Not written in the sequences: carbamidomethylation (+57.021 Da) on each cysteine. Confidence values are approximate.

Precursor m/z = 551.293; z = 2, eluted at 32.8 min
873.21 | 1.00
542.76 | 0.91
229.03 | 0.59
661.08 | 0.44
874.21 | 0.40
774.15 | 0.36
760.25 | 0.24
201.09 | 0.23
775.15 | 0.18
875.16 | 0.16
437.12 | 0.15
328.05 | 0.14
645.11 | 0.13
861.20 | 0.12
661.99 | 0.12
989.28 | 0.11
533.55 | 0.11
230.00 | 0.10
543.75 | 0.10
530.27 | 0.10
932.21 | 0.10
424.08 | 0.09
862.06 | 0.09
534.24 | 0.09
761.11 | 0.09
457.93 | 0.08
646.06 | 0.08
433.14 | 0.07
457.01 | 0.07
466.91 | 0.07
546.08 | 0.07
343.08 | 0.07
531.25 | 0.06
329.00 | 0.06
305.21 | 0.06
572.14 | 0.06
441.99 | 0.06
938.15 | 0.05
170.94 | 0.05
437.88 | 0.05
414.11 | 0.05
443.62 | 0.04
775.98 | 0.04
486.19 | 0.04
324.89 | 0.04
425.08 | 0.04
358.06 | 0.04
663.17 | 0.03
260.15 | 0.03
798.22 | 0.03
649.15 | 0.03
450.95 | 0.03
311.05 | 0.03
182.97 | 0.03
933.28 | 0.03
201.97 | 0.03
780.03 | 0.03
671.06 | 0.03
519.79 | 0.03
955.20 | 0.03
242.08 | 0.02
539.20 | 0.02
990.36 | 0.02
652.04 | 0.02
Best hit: VEVEDGNVLK, 99%
Elemental formula: C47H80N12O18 | Theoretical neutral mass: 1100.5714 Da | Matched intensity: 44% | Bonds covered: 6 of 9 | Neutral mass: 1100.571 Da | Order not shown by the fragments: V1-E2, G6-V8
Peaks accounted for:
* 201.09 = a2
* 229.03 = b2
* 242.08 = y2-H2O
* 260.15 = y2
* 328.05 = b3
* 437.12 = y8++
* 457.01 = b4
* 530.27 = y5
* 572.14 = b5
* 645.11 = y6
* 774.15 = y7
* 775.15 = y7 iso1
* 873.21 = y8
* 874.21 = y8 iso1
* 955.20 = b9

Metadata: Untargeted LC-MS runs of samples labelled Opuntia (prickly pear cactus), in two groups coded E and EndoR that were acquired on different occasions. The digestion used trypsin. Note that fragmentation was by CID. The fragment scans are low resolution (about ±0.5 m/z).